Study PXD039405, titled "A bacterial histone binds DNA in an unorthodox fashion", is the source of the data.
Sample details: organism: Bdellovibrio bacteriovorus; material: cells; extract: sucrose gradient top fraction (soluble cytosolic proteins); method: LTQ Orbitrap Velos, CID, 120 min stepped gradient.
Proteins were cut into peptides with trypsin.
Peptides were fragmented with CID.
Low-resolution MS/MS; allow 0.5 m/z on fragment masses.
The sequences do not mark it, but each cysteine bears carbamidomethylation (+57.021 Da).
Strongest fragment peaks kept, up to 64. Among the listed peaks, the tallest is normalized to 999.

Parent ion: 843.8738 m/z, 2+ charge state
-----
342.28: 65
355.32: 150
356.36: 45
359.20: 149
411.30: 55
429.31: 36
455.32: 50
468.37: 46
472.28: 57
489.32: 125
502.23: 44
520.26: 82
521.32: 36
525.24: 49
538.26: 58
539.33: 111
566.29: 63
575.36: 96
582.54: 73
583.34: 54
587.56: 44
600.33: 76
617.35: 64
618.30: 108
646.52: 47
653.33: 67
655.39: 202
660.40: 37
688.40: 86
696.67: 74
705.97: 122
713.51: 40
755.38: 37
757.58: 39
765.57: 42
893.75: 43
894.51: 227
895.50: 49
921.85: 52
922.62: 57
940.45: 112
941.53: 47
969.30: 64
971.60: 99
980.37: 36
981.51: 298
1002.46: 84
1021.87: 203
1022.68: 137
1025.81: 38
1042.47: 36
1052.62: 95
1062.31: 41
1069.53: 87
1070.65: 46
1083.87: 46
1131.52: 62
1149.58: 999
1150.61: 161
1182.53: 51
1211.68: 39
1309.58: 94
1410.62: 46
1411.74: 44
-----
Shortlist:
1. EFTCPASFEESINR, 99%
Modified residues: only the fixed ones | Theoretical neutral mass: 1685.7355 Da | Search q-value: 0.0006 | From protein: rRNA methyltransferase (B9G79_15000, A0A1Z3NBE0) | Taxon: Bdellovibrio bacteriovorus | Order taken from the database: E1-F2, S11-R14
Peak assignments:
-----
342.28: 65 ?
355.32: 150 ?
356.36: 45 ?
359.20: 149 ?
411.30: 55 ?
429.31: 36 ?
455.32: 50 ?
468.37: 46 ?
472.28: 57 y4-NH3
489.32: 125 y4
502.23: 44 ?
520.26: 82 b4-H2O
521.32: 36 b4-H2O M+1
525.24: 49 ?
538.26: 58 b4
539.33: 111 ?
566.29: 63 ?
575.36: 96 y10 2+
582.54: 73 ?
583.34: 54 ?
587.56: 44 ?
600.33: 76 y5-H2O
617.35: 64 b5-H2O
618.30: 108 y5
646.52: 47 ?
653.33: 67 ?
655.39: 202 y11 2+
660.40: 37 ?
688.40: 86 b6-H2O
696.67: 74 ?
705.97: 122 y12 2+
713.51: 40 ?
755.38: 37 ?
757.58: 39 ?
765.57: 42 ?
893.75: 43 ?
894.51: 227 y7
895.50: 49 y7 M+1
921.85: 52 ?
922.62: 57 ?
940.45: 112 b8
941.53: 47 b8 M+1
969.30: 64 ?
971.60: 99 ?
980.37: 36 ?
981.51: 298 y8
1002.46: 84 ?
1021.87: 203 ?
1022.68: 137 ?
1025.81: 38 ?
1042.47: 36 ?
1052.62: 95 y9
1062.31: 41 ?
1069.53: 87 b9
1070.65: 46 b9 M+1
1083.87: 46 ?
1131.52: 62 y10-H2O
1149.58: 999 y10
1150.61: 161 y10 M+1
1182.53: 51 ?
1211.68: 39 ?
1309.58: 94 y11
1410.62: 46 y12
1411.74: 44 y12 M+1
-----